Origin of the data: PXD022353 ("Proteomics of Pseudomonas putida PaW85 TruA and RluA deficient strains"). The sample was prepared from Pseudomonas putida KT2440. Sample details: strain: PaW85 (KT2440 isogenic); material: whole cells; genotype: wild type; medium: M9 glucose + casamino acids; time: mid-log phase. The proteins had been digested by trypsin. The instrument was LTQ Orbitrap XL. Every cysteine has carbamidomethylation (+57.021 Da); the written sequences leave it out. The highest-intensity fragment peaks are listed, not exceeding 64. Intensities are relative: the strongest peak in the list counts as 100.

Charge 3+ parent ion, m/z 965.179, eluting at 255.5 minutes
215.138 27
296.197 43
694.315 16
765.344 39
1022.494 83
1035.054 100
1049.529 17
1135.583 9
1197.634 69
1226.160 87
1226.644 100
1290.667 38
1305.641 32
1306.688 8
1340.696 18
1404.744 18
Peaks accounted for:
* 694.315 = y6
* 765.344 = y7
* 1022.494 = y10
* 1135.583 = y11
* 1404.744 = y14
* 1035.054 = y20++
* 1197.634 = y23++
* 1226.160 = y24++
* 1290.667 = y25++
* 215.138 = b2
* 296.197 = b3-H2O
Proposed peptide: ITVEGPLDPENPKVVGLIGSLAESMTAR - very likely
Modifications: none
Explained intensity: 75%
Bond coverage: 10 of 27
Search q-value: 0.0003
Source protein: GTP cyclohydrolase 1 type 2 homolog (ybgI, Q88NB0)
Location: 120-147
Organism: Pseudomonas putida
Neutral mass: 2892.515 Da